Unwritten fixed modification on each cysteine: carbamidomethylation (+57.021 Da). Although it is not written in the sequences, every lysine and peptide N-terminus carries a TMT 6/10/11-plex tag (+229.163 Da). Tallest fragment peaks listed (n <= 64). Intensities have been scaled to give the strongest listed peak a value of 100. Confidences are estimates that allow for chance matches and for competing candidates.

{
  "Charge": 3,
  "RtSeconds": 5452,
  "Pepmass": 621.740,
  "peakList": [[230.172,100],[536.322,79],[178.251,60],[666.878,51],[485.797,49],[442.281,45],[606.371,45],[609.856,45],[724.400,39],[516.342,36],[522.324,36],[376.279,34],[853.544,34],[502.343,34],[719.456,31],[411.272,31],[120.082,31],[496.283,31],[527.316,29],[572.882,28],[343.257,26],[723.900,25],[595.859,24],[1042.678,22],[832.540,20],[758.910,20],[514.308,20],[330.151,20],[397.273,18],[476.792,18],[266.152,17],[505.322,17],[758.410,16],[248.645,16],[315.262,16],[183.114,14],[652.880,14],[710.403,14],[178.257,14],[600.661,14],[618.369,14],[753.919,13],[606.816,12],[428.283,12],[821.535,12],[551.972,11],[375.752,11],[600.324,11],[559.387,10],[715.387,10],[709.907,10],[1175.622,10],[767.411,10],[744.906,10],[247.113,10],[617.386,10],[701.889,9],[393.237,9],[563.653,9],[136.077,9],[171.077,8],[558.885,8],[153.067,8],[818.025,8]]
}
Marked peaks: 376.279 y1; 505.322 y2; 606.371 y3; 719.456 y4; 832.540 y5; 1042.678 y7; 393.237 b1; 375.752 b2++; 821.535 b3; 411.272 b3++; 516.342 b5++; 572.882 b6++; 136.077 Y immonium; 230.172 cleaved tag
Possible identities:
* YKAPLLLTEK, very strong
Modifications: only the fixed ones; Molecular formula: C80[13C]12H154N15[15N]3O21; Backbone bonds with an ion: 8 of 9; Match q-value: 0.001; Protein match: N-acetylmuramoyl-L-alanine amidase (Dhaf_2674, B8FW88); Protein positions: 275-284; Observed mass: 1862.198 Da; Residues whose order the peaks leave open: P4-L5

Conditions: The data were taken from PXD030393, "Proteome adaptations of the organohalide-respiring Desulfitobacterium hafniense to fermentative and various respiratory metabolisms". The sample analysed here came from Desulfitobacterium hafniense DCB-2. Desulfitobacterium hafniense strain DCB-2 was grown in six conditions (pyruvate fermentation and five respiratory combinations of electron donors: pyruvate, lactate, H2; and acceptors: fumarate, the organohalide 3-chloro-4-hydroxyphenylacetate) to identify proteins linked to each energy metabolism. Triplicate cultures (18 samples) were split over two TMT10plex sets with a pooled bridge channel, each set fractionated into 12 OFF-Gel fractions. Conditions of this sample: strain: DCB-2; material: cells; extract: OFF-Gel peptide fraction; fraction: 11. Digestion: trypsin. The instrument was Orbitrap Fusion Lumos, and the fragmentation method was HCD.